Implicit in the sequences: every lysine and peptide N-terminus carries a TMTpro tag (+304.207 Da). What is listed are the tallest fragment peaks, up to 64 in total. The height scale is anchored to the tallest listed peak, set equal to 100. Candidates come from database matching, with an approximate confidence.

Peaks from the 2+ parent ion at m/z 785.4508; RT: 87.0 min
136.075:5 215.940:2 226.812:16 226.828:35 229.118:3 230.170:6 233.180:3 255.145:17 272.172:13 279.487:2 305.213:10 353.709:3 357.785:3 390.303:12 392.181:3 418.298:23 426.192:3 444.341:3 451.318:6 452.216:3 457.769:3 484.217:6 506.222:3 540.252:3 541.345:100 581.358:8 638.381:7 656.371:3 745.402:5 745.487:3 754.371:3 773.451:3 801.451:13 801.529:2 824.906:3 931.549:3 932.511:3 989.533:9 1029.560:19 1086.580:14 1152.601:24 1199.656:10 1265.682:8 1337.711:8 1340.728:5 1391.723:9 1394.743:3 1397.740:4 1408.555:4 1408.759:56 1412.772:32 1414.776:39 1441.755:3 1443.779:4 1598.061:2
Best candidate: LYGYLDGLVPR (confidence 0.99)
Elemental formula: C68[13C]7H117N15[15N]2O19
Calculated mass: 1568.8887 Da
Error: -1.1 ppm
Intensity explained: 50%
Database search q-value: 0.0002
Residues the ladder does not order: P10-R11
Annotated peaks: 136.075 (Y immonium) | 229.118 (int(LD)) | 255.145 (y2-NH3) | 272.172 (y2) | 305.213 (cleaved tag) | 390.303 (a1) | 392.181 (int(YLD)) | 418.298 (b1) | 541.345 (y5) | 581.358 (b2) | 638.381 (b3) | 656.371 (y6) | 773.451 (a4) | 801.451 (b4) | 932.511 (y8) | 989.533 (y9) | 1029.560 (b6) | 1086.580 (b7) | 1152.601 (y10) | 1199.656 (b8)

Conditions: The peptides come from proteins digested with trypsin. The mass spectrometer was Orbitrap Fusion Lumos.